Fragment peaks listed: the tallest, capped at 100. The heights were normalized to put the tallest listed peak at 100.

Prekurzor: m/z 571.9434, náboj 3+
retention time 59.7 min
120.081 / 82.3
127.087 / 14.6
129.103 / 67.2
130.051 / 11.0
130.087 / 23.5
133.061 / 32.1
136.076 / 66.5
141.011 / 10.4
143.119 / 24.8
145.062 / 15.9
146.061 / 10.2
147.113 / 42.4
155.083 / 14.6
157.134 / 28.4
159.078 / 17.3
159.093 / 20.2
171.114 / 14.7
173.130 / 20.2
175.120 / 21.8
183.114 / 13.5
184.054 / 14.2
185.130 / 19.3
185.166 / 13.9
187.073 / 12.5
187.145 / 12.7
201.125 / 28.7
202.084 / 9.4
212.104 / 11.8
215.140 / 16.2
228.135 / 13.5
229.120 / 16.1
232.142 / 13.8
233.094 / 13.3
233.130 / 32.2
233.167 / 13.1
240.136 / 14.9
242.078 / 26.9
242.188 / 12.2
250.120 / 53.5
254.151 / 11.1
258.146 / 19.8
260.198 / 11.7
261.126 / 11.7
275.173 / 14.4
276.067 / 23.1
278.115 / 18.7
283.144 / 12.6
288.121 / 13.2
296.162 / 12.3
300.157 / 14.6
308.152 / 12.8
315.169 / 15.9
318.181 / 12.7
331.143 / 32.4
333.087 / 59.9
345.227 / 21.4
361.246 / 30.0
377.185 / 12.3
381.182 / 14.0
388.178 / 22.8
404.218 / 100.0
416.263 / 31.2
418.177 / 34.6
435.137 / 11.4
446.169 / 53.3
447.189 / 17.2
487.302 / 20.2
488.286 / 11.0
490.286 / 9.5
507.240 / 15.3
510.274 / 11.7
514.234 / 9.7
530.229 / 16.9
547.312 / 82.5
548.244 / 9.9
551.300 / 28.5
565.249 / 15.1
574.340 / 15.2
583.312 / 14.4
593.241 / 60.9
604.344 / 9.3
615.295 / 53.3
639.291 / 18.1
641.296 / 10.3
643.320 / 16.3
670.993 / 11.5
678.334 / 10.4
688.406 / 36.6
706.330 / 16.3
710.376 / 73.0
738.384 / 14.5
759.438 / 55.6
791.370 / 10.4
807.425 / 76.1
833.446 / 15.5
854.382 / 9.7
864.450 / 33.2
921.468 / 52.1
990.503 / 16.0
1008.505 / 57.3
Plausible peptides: {"DC[+57.0215]GLFLSGGPYGETIK": 0.99}
Theoretical neutral mass: 1712.8080 Da
Error: +0.2 ppm
Cleavages seen: 14 of 15
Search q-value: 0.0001
Order not fixed by the main ion series: D1-C2
Peak annotations: 147.113 [y1+], 260.198 [y2+], 361.246 [y3+], 490.286 [y4+], 547.312 [y5+], 710.376 [y6+], 807.425 [y7+], 404.218 [y7++], 864.450 [y8+], 921.468 [y9+], 1008.505 [y10+], 276.067 [b2+], 333.087 [b3+], 446.169 [b4+], 593.241 [b5+], 706.330 [b6+], 129.103 [y1-H2O+], 130.087 [y1-NH3+], 242.188 [y2-H2O+], 990.503 [y10-H2O+], 418.177 [a4+], 565.249 [a5+], 678.334 [a6+], 202.084 [int. SGG], 212.104 [int. GGP], 240.136 [int. LSG-H2O], 258.146 [int. LSG], 288.121 [int. GET], 315.169 [int. LSGG], 318.181 [int. GLF], 331.143 [int. C[+57.0215]GL], 447.189 [int. PYGE], 120.081 [Imm-F], 136.076 [Imm-Y]

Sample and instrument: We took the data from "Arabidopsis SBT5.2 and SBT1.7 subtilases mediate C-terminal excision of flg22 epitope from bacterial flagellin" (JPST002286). Proteins were proteolysed with trypsin. Measured on Q Exactive (HCD).